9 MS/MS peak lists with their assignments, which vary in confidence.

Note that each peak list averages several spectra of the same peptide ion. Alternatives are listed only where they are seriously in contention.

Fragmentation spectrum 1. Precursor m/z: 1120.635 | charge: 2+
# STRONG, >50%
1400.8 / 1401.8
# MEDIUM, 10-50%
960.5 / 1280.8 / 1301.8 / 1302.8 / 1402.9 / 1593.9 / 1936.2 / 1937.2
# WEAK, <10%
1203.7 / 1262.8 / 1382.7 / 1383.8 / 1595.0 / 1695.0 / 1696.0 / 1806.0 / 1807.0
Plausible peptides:
- [iTRAQ8plex]-IQTPTDEIVVPYEK[iTRAQ8plex] 90%
Chemical formula: C88[13C]14H166N22[15N]2O31 | Bonds covered: 5 of 13 | Protein match: UTP--glucose-1-phosphate uridylyltransferase 2 (UGP2, Q9M9P3) | Location: 49-62 | Organism: Arabidopsis thaliana
Identified fragments:
  1280.8 y8
  1593.9 y11
  1695.0 y12
  960.5 b6
  1301.8 b9
  1400.8 b10
  1262.8 y8-H2O
  1806.0 y13-NH3
  1382.7 b10-H2O
  1302.8 b9 isotope
  1401.8 b10 isotope
  1595.0 y11 isotope
  1696.0 y12 isotope
  1807.0 y13-NH3 isotope

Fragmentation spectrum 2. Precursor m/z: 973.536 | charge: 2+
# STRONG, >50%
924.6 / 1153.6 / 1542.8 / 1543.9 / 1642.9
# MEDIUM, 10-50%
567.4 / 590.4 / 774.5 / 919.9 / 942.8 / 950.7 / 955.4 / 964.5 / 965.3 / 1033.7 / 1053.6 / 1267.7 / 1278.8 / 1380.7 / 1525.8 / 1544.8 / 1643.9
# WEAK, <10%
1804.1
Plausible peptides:
- [iTRAQ8plex]-VYILTQYNSASLNR 90%
Chemical formula: C80[13C]7H140N23[15N]O26 | Bonds covered: 4 of 13 | Protein match: Glucose-1-phosphate adenylyltransferase large subunit 1, chloroplastic (ADG2, P55229) | Location: 139-152 | Organism: Arabidopsis thaliana
Identified fragments:
  924.6 y8
  1153.6 y10
  1542.8 y13
  567.4 b2
  1525.8 y13-NH3
  964.5 parent-H2O^2+
  1543.9 y13 isotope

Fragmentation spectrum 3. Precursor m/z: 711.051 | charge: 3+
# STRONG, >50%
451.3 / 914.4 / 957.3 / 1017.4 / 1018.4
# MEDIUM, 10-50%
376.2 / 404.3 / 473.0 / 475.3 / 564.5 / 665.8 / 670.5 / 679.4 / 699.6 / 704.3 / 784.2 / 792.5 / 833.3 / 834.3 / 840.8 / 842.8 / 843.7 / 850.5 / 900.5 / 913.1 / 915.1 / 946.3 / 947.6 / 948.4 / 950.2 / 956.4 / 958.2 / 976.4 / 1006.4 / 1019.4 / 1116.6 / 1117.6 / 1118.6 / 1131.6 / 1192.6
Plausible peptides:
- [iTRAQ8plex]-SEDDVGVGEFLDLK[iTRAQ8plex] 90%
Chemical formula: C80[13C]14H151N21[15N]2O32 | Bonds covered: 7 of 13 | Protein match: 4-alpha-glucanotransferase DPE2 (DPE2, Q8RXD9) | Location: 282-295 | Organism: Arabidopsis thaliana
Identified fragments:
  451.3 y1
  564.5 y2
  679.4 y3
  792.5 y4
  850.5 b5
  1006.4 b7
  1192.6 b9
  670.5 b10^2+
  784.2 b12^2+
  840.8 b13^2+

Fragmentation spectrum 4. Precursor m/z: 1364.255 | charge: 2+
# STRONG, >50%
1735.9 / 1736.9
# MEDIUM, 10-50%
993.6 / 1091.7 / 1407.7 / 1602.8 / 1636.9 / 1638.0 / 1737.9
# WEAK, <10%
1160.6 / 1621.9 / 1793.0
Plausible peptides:
- [iTRAQ8plex]-FISPNEVSVETIDGGNTIVK[iTRAQ8plex] 60%
Identified fragments:
  1636.9 y13
  1091.7 b7
  1793.0 b14
  1160.6 b8-H2O
  1602.8 b12-H2O
  1735.9 y14 or b13
  1638.0 y13 isotope

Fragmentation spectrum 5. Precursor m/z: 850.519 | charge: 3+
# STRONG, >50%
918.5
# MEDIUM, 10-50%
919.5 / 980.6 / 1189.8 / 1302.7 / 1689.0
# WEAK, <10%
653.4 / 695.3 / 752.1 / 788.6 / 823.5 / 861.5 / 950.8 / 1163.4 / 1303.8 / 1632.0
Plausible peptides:
- [iTRAQ8plex]-TLAYLLPILSEIGPLAEK[iTRAQ8plex] 90%
Chemical formula: C106[13C]14H201N25[15N]2O32 | Bonds covered: 6 of 17 | Protein match: DEAD-box ATP-dependent RNA helicase 47, mitochondrial (RH47, Q8W4E1) | Location: 161-178 | Organism: Arabidopsis thaliana
Identified fragments:
  861.5 y5
  918.5 y6
  980.6 y15^2+
  1189.8 b8
  1302.7 b9
  695.3 b10^2+
  1632.0 b12
  1689.0 b13
  919.5 y6 isotope
  1303.8 b9 isotope

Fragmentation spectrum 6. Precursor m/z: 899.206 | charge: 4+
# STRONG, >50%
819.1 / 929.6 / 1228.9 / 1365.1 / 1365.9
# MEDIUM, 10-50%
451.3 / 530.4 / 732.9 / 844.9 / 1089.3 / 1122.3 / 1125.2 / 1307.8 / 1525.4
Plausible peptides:
- [iTRAQ8plex]-SLIRPQQMNDEVWEYLFC[Carbamidomethyl]DGPYPK[iTRAQ8plex] 60%
Identified fragments:
  451.3 y1
  1307.8 b18^2+
  1365.1 b19^2+
  530.4 y2-H2O
  1122.3 y7-H2O

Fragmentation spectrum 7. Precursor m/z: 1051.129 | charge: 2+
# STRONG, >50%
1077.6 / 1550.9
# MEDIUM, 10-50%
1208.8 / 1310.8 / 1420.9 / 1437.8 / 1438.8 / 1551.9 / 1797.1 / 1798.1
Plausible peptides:
- [iTRAQ8plex]-FVIQTLAPLGC[Carbamidomethyl]LPIVR 90%
Chemical formula: C91[13C]7H165N24[15N]O23S | Bonds covered: 4 of 15
Identified fragments:
  1208.8 y11
  1437.8 y13
  1550.9 y14
  1077.6 b7
  1420.9 y13-NH3
  1438.8 y13 isotope
  1551.9 y14 isotope

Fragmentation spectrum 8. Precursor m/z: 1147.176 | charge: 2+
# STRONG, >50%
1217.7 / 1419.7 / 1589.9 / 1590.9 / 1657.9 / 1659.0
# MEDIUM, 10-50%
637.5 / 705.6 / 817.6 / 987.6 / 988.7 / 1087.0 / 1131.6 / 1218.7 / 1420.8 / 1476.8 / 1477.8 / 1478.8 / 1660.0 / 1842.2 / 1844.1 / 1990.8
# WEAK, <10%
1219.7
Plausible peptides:
- [iTRAQ8plex]-FALPVEDMVLGLPVGK[iTRAQ8plex] 99%
Chemical formula: C93[13C]14H177N23[15N]2O27S | Bonds covered: 7 of 15 | Protein match: Nitrate reductase [NADH] 2 (NIA2, P11035) | Location: 682-697 | Organism: Arabidopsis thaliana
Identified fragments:
  817.6 y5
  987.6 y7
  1217.7 y9
  1657.9 y13
  1842.2 y15
  1419.7 b10
  1476.8 b11
  1589.9 b12
  988.7 y7 isotope
  1218.7 y9 isotope
  1420.8 b10 isotope
  1477.8 b11 isotope
  1590.9 b12 isotope
  1659.0 y13 isotope

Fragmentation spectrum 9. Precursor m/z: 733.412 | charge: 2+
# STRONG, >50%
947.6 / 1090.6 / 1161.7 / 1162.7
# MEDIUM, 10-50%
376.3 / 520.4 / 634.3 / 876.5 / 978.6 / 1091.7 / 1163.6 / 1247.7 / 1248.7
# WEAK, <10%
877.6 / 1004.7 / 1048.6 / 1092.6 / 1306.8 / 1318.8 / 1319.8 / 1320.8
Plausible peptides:
- [iTRAQ8plex]-AITELDGVTSR 99%
Chemical formula: C55[13C]7H108N17[15N]O22 | Bonds covered: 5 of 10 | Protein match: Coatomer subunit gamma (At4g34450, Q0WW26) | Location: 278-288 | Organism: Arabidopsis thaliana
Identified fragments:
  634.3 y6
  876.5 y8
  1090.6 y10
  376.3 b1
  947.6 b6
  1004.7 b7
  877.6 y8 isotope
  1091.7 y10 isotope

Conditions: The sample is from Arabidopsis thaliana. Fragmentation was done with CID. Fragment masses are of low resolution, good to about 0.5 m/z.